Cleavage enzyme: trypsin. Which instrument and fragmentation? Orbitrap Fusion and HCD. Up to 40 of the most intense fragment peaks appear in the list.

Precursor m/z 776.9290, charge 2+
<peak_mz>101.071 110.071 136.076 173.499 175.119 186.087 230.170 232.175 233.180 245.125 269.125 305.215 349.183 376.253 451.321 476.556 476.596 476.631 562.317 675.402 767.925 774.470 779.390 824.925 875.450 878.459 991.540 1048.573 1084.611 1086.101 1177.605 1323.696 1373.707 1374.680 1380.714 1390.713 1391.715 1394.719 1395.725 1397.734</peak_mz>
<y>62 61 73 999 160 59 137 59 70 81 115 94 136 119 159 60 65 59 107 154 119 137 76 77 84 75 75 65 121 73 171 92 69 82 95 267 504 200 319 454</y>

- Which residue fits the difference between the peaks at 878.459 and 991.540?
  Peak-to-peak difference 113.081; matches leucine or isoleucine (L/I), residue mass 113.084.

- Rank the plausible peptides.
  [TMTpro]-AGELVLTSESSR
Match confidence: 0.99

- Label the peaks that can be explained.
  y1+ 175.12, y2-NH3+ 245.13, tag ion 305.22, y3+ 349.18, b1+ 376.25, b3+ 562.32, b4+ 675.40, parent-H2O++ 767.93, b5+ 774.47, y7+ 779.39, y8+ 878.46, y9+ 991.54, y11+ 1177.61

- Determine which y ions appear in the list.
  y1, y3, y7, y8, y9 and y11.

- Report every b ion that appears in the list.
  b1, b3, b4 and b5.

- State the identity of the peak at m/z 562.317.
  That peak, m/z 562.317, is b3+: the first 3 residues (AGE), charge 1+.

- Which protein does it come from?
  Large ribosomal subunit protein mL62 (Mrpl58, Q8R035), residues 130 to 141.